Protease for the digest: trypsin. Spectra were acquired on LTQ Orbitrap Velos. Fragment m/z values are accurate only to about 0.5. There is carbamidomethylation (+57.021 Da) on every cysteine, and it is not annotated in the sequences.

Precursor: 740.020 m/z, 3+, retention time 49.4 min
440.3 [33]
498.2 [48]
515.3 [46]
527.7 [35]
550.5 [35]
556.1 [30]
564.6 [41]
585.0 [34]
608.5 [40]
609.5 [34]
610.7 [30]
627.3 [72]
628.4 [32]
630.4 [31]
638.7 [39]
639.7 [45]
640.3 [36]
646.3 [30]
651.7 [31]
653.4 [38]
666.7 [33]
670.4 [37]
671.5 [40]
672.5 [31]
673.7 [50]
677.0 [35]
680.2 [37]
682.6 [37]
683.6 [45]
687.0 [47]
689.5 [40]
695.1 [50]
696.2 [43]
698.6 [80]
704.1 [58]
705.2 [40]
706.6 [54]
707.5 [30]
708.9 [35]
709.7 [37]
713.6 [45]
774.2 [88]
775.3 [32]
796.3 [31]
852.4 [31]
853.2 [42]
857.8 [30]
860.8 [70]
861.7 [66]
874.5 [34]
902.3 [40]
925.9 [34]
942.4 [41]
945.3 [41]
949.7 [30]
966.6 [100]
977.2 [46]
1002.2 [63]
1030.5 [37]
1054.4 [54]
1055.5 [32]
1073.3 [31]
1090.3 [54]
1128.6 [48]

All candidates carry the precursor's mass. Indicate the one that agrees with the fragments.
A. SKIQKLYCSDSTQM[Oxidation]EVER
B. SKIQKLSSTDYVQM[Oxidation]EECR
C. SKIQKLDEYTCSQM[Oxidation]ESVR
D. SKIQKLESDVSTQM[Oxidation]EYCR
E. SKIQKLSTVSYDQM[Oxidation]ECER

D - SKIQKLESDVSTQM[Oxidation]EYCR.

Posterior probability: 0.99
Peak identities:
y3: 498.2
b9(2+): 515.3
b10-H2O(2+): 556.1
b11(2+): 608.5
y4: 627.3
y4+i: 628.4
y5: 774.2
y5+i: 775.3
y6: 902.3
b16(2+): 942.4
y15(2+): 945.3
y16(2+): 1002.2
y8: 1090.3
b10: 1128.6